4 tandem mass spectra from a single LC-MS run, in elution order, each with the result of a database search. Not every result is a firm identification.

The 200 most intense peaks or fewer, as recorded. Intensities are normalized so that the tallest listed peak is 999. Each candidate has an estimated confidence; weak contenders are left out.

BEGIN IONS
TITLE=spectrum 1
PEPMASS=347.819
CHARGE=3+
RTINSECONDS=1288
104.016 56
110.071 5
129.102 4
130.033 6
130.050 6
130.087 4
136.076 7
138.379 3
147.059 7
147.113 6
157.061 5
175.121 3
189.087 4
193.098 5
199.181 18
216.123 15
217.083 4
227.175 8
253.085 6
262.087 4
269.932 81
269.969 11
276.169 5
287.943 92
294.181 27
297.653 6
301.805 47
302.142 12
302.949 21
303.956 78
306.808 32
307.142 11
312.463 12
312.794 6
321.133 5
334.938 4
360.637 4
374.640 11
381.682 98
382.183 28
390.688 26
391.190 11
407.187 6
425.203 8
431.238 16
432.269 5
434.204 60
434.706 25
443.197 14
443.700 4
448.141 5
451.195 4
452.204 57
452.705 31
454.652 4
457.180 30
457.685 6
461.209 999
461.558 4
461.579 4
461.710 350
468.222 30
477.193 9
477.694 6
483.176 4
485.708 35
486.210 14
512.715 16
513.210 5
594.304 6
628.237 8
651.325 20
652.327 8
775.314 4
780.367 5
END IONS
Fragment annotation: 147.113 y1 +K | 294.181 y2 +F | 431.238 y3 +H | 216.123 y3 2+ | 594.304 y4 +Y | 297.653 y4 2+ | 651.325 y5 +G | 780.367 y6 +E | 390.688 y6 2+ | 434.204 y7 2+ +S | 262.087 b2 +C[Propionamide]S | 374.640 b6 2+ | 129.102 y1-H2O | 130.087 y1-NH3 | 276.169 y2-H2O | 381.682 y6-H2O 2+ | 425.203 y7-H2O 2+ | 147.059 a1 | 110.071 imm(H) | 136.076 imm(Y) | 382.183 y6-H2O 2+ M+1 | 391.190 y6 2+ M+1 | 434.706 y7 2+ M+1 | 652.327 y5 M+1
Match: C[Propionamide]SEGYHFK (40%)
Observed mass: 1040.435 Da

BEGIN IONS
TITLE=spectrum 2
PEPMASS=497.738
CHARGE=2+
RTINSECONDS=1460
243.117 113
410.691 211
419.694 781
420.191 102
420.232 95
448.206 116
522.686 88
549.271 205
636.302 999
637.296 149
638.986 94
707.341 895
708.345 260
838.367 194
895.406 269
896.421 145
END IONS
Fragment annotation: 420.232 y3 +C[Propionamide]VK | 549.271 y4 +E | 636.302 y5 +S | 707.341 y6 +A | 419.694 y7 2+ +M | 895.406 y8 +G | 448.206 y8 2+ | 410.691 y7-H2O 2+ | 708.345 y6 M+1
Match: VGMASEC[Propionamide]VK (75%)
Observed mass: 993.461 Da

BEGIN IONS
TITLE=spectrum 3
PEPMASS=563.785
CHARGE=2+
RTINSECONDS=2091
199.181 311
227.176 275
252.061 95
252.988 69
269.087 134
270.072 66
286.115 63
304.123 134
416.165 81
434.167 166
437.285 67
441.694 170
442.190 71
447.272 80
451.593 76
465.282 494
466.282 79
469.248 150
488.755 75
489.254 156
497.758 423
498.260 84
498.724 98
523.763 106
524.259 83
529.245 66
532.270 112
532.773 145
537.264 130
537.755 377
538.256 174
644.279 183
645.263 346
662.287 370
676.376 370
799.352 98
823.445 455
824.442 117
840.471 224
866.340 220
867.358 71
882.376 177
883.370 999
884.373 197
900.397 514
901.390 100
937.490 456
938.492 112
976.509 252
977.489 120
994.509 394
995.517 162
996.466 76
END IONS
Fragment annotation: 304.123 y3 +NGN | 662.287 y6 +PNF | 799.352 y7 +H | 900.397 y8 +T | 227.176 b2 +II | 465.282 b4 +TH | 676.376 b6 +PN | 823.445 b7 +F | 937.490 b8 +N | 469.248 b8 2+ | 994.509 b9 +G | 497.758 b9 2+ | 286.115 y3-H2O | 434.167 y4-NH3 | 645.263 y6-NH3 | 883.370 y8-NH3 | 441.694 y8-H2O 2+ | 442.190 y8-NH3 2+ | 447.272 b4-H2O | 976.509 b9-H2O | 977.489 b9-NH3 | 488.755 b9-H2O 2+ | 199.181 a2 | 437.285 a4 | 466.282 b4 M+1 | 498.260 b9 2+ M+1 | 824.442 b7 M+1 | 884.373 y8-NH3 M+1 | 938.492 b8 M+1 | 995.517 b9 M+1
Match: IITHPNFNGN (99%)
Modified residues: none
Explained intensity: 72%
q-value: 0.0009
Species: Sus scrofa
Observed mass: 1125.555 Da
Termini: one end was not made by the enzyme
Order not fixed by the main ion series: P5-N6

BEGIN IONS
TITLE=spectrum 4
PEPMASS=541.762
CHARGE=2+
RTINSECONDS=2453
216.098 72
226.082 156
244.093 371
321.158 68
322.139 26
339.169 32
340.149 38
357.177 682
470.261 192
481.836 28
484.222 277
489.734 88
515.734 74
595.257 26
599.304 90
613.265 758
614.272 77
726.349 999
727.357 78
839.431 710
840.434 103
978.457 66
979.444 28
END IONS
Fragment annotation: 321.158 y2 +C[Propionamide]K | 484.222 y3 +Y | 613.265 y4 +E | 726.349 y5 +L | 839.431 y6 +L | 244.093 b2 +NE | 357.177 b3 +L | 470.261 b4 +L | 599.304 b5 +E | 595.257 y4-H2O | 226.082 b2-H2O | 339.169 b3-H2O | 340.149 b3-NH3 | 216.098 a2 | 614.272 y4 M+1 | 727.357 y5 M+1 | 840.434 y6 M+1
Match: NELLEYC[Propionamide]K (75%)
Observed mass: 1081.509 Da

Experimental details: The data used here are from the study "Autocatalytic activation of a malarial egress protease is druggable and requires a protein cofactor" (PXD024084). Material from Plasmodium falciparum 3D7 was analysed. The study examines how the malaria parasite egress protease SERA6 is activated at egress. Internally HA-tagged SERA6 (SERA6-mTAP) was immunoprecipitated from schizonts sampled over the course of egress. Coomassie-stained gel bands were analysed by peptide mapping to define the processed SERA6 species and co-purifying proteins. Schizont lysates were immunoprecipitated with anti-HA magnetic beads, separated by SDS-PAGE, and Coomassie bands were excised and digested in-gel with trypsin. Nano-LC on a C18 EasySpray column, DDA on an Orbitrap Fusion Lumos. Sample details: material: schizonts (in human erythrocytes); extract: anti-HA immunoprecipitate, SDS-PAGE gel band; fraction: gel band D. Cleaved with trypsin. Fragmentation by CID; spectra measured on Orbitrap Fusion Lumos.